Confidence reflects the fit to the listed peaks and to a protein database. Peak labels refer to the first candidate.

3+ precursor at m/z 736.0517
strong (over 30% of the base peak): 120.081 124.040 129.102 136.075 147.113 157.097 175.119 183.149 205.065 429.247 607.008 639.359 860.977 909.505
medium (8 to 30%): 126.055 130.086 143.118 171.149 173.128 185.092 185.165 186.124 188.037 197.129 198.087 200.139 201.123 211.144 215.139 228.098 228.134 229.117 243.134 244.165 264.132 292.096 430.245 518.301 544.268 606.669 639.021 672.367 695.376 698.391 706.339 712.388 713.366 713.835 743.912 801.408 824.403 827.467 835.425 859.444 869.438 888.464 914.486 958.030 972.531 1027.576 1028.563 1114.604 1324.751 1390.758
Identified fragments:
429.247: y4
129.102: y1-H2O
909.505: y17++
860.977: y16++
147.113: y1
639.359: y18+++ isotope
205.065: b2
801.408: y7
958.030: y18++
130.086: y1-NH3
639.021: y18+++
292.096: b3
1324.751: y12
201.123: y2-NH3
544.268: y5
228.098: b3-CH4SO
914.486: y8
1114.604: y10
672.367: y6
698.391: y13++
1027.576: y9
200.139: y2-H2O
Candidate: GM[Oxidation]SPPPLDAPLSIIEKDPNAK (almost certain)
Mods: oxidation on M2; Precursor error: -0.8 ppm; Cleavages seen: 14 of 20; Taxon: Arabidopsis thaliana; Observed mass: 2205.133 Da; Order not shown by the fragments: G1-M2, P6-D8, P10-L11, P18-A20

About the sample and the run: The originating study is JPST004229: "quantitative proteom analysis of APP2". The sample is from Arabidopsis thaliana. The study examines how Rubisco large subunit (RbcL) in Arabidopsis is processed at its N-terminus by chloroplast aminopeptidases (MetAP1C, AMPP2) and the acetyltransferase GNAT7. It asks how disrupting this pathway affects Rubisco assembly, stimulation and stability. This dataset is a quantitative proteome analysis related to AMPP2. The digesting enzyme was trypsin. Acquired on Orbitrap Exploris 480 with HCD.